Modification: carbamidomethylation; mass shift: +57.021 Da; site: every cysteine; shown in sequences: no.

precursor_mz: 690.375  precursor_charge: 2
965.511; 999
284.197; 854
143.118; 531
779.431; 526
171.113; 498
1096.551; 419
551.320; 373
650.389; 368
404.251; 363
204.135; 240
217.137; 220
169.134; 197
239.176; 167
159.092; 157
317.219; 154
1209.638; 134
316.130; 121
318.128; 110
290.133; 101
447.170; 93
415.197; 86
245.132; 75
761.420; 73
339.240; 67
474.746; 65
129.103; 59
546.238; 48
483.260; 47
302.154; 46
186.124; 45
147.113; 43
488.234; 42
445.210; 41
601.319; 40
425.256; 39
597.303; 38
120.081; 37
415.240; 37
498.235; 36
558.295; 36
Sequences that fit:
1. GILMWEVFSLGK | almost certain, 99%
Formula: C66H102N14O16S
Explained intensity: 91%
Backbone bonds with an ion: 10 of 11
Observed mass: 1378.735 Da
Assigned peaks:
120.081,Imm-F
129.103,y(1)-H2O
143.118,a(2)
147.113,y(1)
159.092,Imm-W
171.113,b(2)
186.124,y(2)-H2O
204.135,y(2)
217.137,int(LM-CO)
245.132,int(LM)
284.197,b(3)
290.133,int(MW-CO)
316.130,int(WE)
317.219,y(3)
318.128,int(MW)
404.251,y(4)
415.197,int(WEV)
415.240,b(4)
447.170,int(MWE)
474.746,y(8)-NH3++
483.260,y(8)++
546.238,int(MWEV)
551.320,y(5)
601.319,b(5)
650.389,y(6)
761.420,y(7)-H2O
779.431,y(7)
965.511,y(8)
1096.551,y(9)
1209.638,y(10)

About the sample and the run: Material from Homo sapiens was analysed. Fragmentation = HCD.